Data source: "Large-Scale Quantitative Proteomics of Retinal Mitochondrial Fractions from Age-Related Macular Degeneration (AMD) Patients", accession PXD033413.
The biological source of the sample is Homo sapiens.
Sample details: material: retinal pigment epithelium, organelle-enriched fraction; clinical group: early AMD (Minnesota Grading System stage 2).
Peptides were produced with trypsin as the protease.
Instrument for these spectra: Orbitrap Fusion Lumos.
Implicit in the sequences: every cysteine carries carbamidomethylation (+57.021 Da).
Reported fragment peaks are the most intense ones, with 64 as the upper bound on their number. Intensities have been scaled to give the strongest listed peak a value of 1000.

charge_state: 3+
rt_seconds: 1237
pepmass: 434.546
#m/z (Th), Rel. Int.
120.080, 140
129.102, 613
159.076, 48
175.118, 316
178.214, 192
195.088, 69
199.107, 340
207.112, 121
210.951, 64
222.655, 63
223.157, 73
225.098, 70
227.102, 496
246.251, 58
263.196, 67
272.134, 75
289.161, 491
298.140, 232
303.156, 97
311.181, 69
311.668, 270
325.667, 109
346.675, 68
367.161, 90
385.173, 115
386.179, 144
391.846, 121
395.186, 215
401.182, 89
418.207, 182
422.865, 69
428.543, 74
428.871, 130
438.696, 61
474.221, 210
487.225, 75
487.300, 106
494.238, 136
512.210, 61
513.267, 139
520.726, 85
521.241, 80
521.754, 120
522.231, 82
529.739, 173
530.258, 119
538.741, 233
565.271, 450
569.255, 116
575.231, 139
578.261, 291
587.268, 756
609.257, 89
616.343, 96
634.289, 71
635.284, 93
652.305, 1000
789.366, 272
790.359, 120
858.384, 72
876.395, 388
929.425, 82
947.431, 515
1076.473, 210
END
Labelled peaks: 652.305 = y5; 587.268 = y10^2; 947.431 = y8; 227.102 = int PE; 289.161 = y2; 565.271 = y4; 876.395 = y7; 199.107 = int PE-28; 175.118 = y1; 578.261 = y10-18^2; 789.366 = y6; 538.741 = y9^2; 298.140 = int PEA; 395.186 = y6^2; 474.221 = y8^2; 1076.473 = y9; 418.207 = y3; 529.739 = y9-18^2; 386.179 = y6-18^2; 120.080 = immonium F; 513.267 = b5; 428.871 = prec-17^3; 391.846 = y10^3; 385.173 = int PEAS; 325.667 = b6^2; 635.284 = y5-17; 401.182 = y3-17; 929.425 = y8-18; 522.231 = int PEASH; 272.134 = y2-17; 428.543 = prec-18^3; 858.384 = y7-18; 634.289 = y5-18; 225.098 = int SH; 438.696 = y7^2; 159.076 = int AS
Top candidate: KPEASHSFENR (secure)
Elemental formula: C55H84N18O19
Source protein: Isoform 2 of NADH dehydrogenase [ubiquinone] flavoprotein 3, mitochondrial (NDUFV3, P56181-2)
Protein positions: 187-197
Protein's organism: Homo sapiens
Order not shown by the fragments: none